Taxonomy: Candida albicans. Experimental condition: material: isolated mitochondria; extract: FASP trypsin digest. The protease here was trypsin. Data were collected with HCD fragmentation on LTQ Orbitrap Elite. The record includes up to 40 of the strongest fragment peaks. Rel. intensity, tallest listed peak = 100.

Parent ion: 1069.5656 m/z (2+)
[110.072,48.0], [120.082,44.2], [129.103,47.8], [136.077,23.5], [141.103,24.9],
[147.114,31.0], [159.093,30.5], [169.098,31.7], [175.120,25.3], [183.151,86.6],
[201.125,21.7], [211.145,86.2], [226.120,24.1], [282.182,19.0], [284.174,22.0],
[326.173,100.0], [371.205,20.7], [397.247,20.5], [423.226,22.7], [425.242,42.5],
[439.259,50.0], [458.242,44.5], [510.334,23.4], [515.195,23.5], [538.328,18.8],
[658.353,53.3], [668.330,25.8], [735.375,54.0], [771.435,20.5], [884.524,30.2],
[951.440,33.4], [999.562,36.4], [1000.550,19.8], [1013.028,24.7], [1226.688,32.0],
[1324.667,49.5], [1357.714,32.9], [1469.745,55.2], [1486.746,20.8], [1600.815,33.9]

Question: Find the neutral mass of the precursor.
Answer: From (m/z − 1.00728) × 2 we get 2137.117 Da.

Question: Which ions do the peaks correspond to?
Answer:
- 147.11: y1
- 284.17: y2
- 371.21: y3
- 458.24: y4
- 658.35: y6
- 771.44: y7
- 884.52: y8
- 999.56: y9
- 1226.69: y11
- 1357.71: y12
- 1486.75: y13
- 1600.82: y14
- 1013.03: y18^2
- 211.15: b2
- 439.26: b4
- 538.33: b5
- 129.10: y1-H2O
- 1469.75: y13-NH3
- 735.38: y13-NH3^2
- 183.15: a2
- 510.33: a5
- 201.13: internal LS
- 326.17: internal PID
- 425.24: internal PIDV
- 668.33: internal PIDVNE
- 110.07: H immonium

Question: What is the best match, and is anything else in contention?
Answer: IPIDVNEMNIDLLSISSHK, probability 0.99

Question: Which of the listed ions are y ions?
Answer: y1, y2, y3, y4, y6, y7, y8, y9, y11, y12, y13, y14 and y18.

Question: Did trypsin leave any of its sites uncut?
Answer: No missed cleavages.

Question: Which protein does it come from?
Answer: Cysteine desulfurase, mitochondrial (NFS1, P87185), residues 270 to 288.

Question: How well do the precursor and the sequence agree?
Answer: m/z (calc) = 1069.5617; error = +3.6 ppm.